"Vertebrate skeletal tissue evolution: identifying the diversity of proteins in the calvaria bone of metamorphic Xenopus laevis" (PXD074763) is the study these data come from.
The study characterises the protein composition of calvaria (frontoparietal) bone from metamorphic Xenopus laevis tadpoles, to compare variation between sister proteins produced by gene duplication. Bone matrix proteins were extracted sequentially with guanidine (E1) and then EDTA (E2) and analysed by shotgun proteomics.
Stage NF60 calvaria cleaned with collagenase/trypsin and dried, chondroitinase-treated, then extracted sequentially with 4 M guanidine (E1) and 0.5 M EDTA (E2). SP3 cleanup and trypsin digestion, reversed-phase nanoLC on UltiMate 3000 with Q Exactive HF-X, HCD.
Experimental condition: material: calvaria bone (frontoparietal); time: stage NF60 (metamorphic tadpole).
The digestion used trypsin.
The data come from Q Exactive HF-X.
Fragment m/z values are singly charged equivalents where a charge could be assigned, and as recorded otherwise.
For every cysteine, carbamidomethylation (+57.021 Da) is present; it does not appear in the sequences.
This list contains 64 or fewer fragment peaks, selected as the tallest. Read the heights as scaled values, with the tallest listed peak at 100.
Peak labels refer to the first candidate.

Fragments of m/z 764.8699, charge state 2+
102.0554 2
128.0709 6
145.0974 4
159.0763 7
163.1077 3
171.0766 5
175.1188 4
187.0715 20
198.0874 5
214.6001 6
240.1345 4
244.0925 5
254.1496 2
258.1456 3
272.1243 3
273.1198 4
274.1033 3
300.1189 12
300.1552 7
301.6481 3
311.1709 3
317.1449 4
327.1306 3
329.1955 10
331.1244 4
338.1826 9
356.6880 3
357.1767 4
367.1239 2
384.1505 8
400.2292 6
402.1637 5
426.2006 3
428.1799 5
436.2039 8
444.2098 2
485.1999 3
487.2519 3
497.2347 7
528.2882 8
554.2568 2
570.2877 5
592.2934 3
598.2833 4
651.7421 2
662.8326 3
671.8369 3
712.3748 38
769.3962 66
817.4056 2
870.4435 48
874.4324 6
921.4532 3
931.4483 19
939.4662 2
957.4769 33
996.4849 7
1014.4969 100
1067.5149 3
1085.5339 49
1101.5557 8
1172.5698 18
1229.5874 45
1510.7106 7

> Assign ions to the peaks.
imm E (102.0554) | a2 (159.0763) | y1 (175.1188) | b2 (187.0715) | internal-IGS-H2O (240.1345) | internal-IGS (258.1456) | internal-GSAG (273.1198) | b3 (300.1552) | internal-AGST (317.1449) | y3 (329.1955) | b4 (357.1767) | y4 (400.2292) | b5-H2O (426.2006) | b5 (444.2098) | b6-H2O (497.2347) | y6 (528.2882) | b7-H2O (554.2568) | y16-H2O++ (662.8326) | y16++ (671.8369) | y8 (712.3748) | y9 (769.3962) | y10 (870.4435) | y11-H2O (939.4662) | y11 (957.4769) | y12-H2O (996.4849) | y12 (1014.4969) | y13-H2O (1067.5149) | y13 (1085.5339) | y14 (1172.5698) | y15 (1229.5874)

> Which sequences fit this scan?
GEIGSAGSTGPSGAAGPR (0.99)

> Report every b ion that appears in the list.
b2, b3, b4 and b5.

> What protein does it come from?
Fibrillar collagen NC1 domain-containing protein (XELAEV_18032976mg, A0A974HDI8), residues 273 to 290 (shared; other genes: 1).

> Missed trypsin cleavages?
There are none.

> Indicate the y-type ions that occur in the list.
y1, y3, y4, y6, y8, y9, y10, y11, y12, y13, y14, y15 and y16.